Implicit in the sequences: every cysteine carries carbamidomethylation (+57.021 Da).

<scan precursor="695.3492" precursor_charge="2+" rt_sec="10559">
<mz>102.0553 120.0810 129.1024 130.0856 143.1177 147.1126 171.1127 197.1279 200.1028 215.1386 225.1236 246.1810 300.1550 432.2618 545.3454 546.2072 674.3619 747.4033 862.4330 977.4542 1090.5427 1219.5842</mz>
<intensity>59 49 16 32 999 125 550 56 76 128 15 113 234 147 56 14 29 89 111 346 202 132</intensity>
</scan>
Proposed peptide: GIELDDSDLWVK (prob. 50%) or GIELDDSDIWVK (prob. 50%)
I/L variants: identical fragment masses.
Observed mass: 1388.684 Da
Fragment ions (best match): 102.0553 (imm. E) | 129.1024 (y1-H2O) | 130.0856 (y1-NH3) | 143.1177 (a2) | 147.1126 (y1) | 171.1127 (b2) | 246.1810 (y2) | 300.1550 (b3) | 432.2618 (y3) | 545.3454 (y4) | 747.4033 (y6) | 862.4330 (y7) | 977.4542 (y8) | 1090.5427 (y9) | 1219.5842 (y10)

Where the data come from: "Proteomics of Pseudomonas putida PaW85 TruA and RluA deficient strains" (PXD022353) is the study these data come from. Sample source (organism): Pseudomonas putida KT2440. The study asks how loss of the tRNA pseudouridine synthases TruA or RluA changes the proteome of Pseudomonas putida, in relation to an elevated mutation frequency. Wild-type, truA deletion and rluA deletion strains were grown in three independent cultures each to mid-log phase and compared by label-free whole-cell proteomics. Cleaved with trypsin. The instrument in this experiment was LTQ Orbitrap XL.